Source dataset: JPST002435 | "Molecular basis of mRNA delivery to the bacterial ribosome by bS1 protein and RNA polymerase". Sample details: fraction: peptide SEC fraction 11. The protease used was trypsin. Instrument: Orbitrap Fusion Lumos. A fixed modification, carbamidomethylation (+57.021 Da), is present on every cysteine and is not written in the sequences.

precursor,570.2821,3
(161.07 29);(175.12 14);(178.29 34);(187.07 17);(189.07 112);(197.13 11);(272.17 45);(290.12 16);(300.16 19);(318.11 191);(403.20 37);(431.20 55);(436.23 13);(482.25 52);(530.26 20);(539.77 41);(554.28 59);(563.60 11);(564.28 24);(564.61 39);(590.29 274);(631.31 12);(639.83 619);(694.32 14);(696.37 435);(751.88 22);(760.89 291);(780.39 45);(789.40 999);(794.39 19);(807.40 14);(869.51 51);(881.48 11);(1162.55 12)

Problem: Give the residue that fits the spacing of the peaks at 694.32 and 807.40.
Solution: Gap 113.08: leucine or isoleucine (L/I), residue mass 113.08.

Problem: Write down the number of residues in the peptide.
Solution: 14 residues in total.

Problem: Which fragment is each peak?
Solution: 175.12 y1 | 436.23 y3 | 694.32 y5 | 807.40 y6 | 482.25 y7^2 | 539.77 y8^2 | 590.29 y9^2 | 639.83 y10^2 | 696.37 y11^2 | 760.89 y12^2 | 789.40 y13^2 | 189.07 b2 | 318.11 b3 | 431.20 b4 | 530.26 b5 | 631.31 b6 | 1162.55 y9-NH3 | 751.88 y12-H2O^2 | 780.39 y13-H2O^2 | 161.07 a2 | 290.12 a3 | 403.20 a4 | 564.28 prec-H2O^3 | 564.61 prec-NH3^3 | 187.07 int(GE) | 300.16 int(GEI)

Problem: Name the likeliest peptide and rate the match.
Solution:
#1 MGEIVTDRLEENFR (confidence 99%)

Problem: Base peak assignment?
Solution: It is y13^2 at m/z 789.40: the last 13 residues (GEIVTDRLEENFR), charge 2+.